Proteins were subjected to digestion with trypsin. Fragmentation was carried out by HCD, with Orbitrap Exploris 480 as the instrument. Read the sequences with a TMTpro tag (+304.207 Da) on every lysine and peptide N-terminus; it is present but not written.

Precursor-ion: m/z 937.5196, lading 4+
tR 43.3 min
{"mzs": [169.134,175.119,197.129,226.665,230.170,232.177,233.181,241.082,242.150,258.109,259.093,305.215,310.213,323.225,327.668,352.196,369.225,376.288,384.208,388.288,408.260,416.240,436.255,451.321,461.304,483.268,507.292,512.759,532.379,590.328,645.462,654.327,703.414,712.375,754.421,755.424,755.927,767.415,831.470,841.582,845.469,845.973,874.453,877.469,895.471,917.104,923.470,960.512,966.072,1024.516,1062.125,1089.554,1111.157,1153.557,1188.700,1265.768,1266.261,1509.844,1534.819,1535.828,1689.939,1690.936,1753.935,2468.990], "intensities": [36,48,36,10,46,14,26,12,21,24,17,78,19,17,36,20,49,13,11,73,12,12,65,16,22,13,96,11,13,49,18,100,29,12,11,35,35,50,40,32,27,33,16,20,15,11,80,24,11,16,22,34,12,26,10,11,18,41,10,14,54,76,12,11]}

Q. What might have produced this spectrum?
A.
1) MAM[Oxidation]LQEEPVIVKPM[Oxidation]PGKPNTQNPPR (high)

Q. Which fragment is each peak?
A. 169.134 (int PV-CO) | 175.119 (y1) | 197.129 (int PV) | 241.082 (int EE-H2O) | 242.150 (int LQ) | 258.109 (int QE) | 259.093 (int EE) | 305.215 (tag ion) | 310.213 (int PVI) | 352.196 (y3-NH3) | 369.225 (y3) | 408.260 (a1) | 436.255 (b1) | 483.268 (y4) | 507.292 (b2) | 532.379 (int VK) | 590.328 (b3-CH4SO) | 645.462 (int IVK) | 654.327 (b3) | 703.414 (b4-CH4SO) | 712.375 (y6) | 755.424 (y11 2+) | 755.927 (y11 2+ M+1) | 767.415 (b4) | 831.470 (b5-CH4SO) | 841.582 (int PVIVK) | 845.469 (y13-CH4SO 2+) | 845.973 (y13-CH4SO 2+ M+1) | 877.469 (y13 2+) | 895.471 (b5) | 923.470 (y8) | 960.512 (b6-CH4SO) | 1024.516 (b6) | 1089.554 (b7-CH4SO) | 1153.557 (b7) | 1509.844 (y11) | 1689.939 (b22 2+) | 1753.935 (y13)

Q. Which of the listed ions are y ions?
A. y1, y3, y4, y6, y8, y11 and y13.

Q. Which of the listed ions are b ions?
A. b1, b2, b3, b4, b5, b6, b7 and b22.

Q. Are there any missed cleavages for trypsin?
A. None present.